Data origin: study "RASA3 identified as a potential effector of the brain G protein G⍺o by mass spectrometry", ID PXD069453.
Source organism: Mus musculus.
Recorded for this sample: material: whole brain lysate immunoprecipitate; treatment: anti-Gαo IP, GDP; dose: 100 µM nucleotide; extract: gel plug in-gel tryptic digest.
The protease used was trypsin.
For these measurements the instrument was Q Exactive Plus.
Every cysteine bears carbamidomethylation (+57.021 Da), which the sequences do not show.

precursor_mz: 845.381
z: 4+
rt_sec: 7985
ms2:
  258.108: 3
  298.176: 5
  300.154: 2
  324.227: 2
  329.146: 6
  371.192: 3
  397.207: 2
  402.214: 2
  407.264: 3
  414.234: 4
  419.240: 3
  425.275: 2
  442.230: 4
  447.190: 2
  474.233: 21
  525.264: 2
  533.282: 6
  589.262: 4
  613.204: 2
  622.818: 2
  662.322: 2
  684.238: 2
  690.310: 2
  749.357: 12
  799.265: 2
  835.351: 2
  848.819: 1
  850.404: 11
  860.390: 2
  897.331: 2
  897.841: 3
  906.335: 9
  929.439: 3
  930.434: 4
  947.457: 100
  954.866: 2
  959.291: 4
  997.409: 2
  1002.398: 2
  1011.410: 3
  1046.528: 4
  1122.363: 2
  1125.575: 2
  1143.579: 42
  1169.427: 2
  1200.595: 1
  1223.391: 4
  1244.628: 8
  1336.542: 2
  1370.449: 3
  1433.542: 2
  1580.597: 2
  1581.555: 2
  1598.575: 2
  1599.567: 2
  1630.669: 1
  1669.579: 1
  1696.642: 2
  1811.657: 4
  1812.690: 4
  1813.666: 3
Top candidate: AAADLM[+15.9949]TYCDAHACEDPLITPVPTSENPFR, 99%
Monoisotopic mass: 3377.5003 Da
Intensity explained: 85%
From protein: Guanine nucleotide-binding protein G(I)/G(S)/G(O) subunit gamma-3 (Gng3, P63216)
Residues: 37-66
Organism: Mus musculus
Neutral mass: 3377.495 Da
Fragment matches: y3 = 419.24 | y4 = 533.28 | y5 = 662.32 | y6 = 749.36 | y7 = 850.40 | y8 = 947.46 | y8(2+) = 474.23 | y9 = 1046.53 | y10 = 1143.58 | y11 = 1244.63 | y11(2+) = 622.82 | b4 = 329.15 | b5 = 442.23 | b6 = 589.26 | b7 = 690.31 | b12 = 1336.54 | b15 = 1696.64 | b15(2+) = 848.82 | b16 = 1811.66 | b16(2+) = 906.34 | b17(2+) = 954.87 | b18(2+) = 1011.41 | y3-NH3 = 402.21 | y8-H2O = 929.44 | y8-NH3 = 930.43 | y10-H2O = 1125.58 | b6-CH4SO = 525.26 | b16-H2O(2+) = 897.33 | b18-H2O(2+) = 1002.40 | a5 = 414.23 | int. AAD = 258.11 | int. TPV = 298.18 | int. ADL = 300.15 | int. PLI = 324.23 | int. AADL = 371.19 | int. PLIT = 425.28 | int. ADLM[+15.9949] = 447.19